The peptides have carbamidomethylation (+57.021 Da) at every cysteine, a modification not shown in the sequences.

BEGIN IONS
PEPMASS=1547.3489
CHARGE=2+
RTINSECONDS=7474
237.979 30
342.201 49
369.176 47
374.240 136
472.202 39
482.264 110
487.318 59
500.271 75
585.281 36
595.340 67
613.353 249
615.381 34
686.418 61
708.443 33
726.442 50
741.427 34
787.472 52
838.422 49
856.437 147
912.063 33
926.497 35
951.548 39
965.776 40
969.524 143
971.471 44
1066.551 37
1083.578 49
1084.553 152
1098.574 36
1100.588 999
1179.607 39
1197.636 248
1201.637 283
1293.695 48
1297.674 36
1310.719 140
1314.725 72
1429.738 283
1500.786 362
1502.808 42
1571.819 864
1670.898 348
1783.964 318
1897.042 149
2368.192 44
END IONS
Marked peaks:
ion	m/z
y3 +NLK	374.240
y4 +L	487.318
y5 +Q	615.381
y6 +A	686.418
y7 +T	787.472
y10 +PSE	1100.588
y11 +T	1201.637
y12 +L	1314.725
y13 +D	1429.738
y14 +A	1500.786
y15 +A	1571.819
y16 +V	1670.898
y17 +L	1783.964
y18 +I	1897.042
b3 +IID	342.201
b6 +LSA	613.353
b7 +I	726.442
b9 +QD	969.524
b10 +E	1098.574
b11 +V	1197.636
b12 +I	1310.719
y10-NH3	1083.578
y12-NH3	1297.674
b6-H2O	595.340
b11-H2O	1179.607
b12-NH3	1293.695
internal-QDEV	472.202
Assignment: IIDLSAIQDEVILVAADLTPSETAQLNLK (99%)
Modified residues: none
Calculated mass: 3092.6857 Da
Precursor error: -0.8 ppm
Matched intensity: 84%
Cleavages seen: 19 of 28
Source protein: Phosphoenolpyruvate-protein phosphotransferase (ptsI, P08839)
Protein positions: 146-174
Order taken from the database: I1-D3, L4-A6, Q8-D9, P20-E22, N27-K29

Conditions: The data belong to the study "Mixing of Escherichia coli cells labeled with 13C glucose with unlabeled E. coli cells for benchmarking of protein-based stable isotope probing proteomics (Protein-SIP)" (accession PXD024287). Sample organism: Escherichia coli. The sample: strain: K-12; material: cell pellet; medium: M9 minimal medium with glucose. The sample was digested using trypsin. Fragmentation was carried out by HCD, with Q Exactive Plus as the instrument.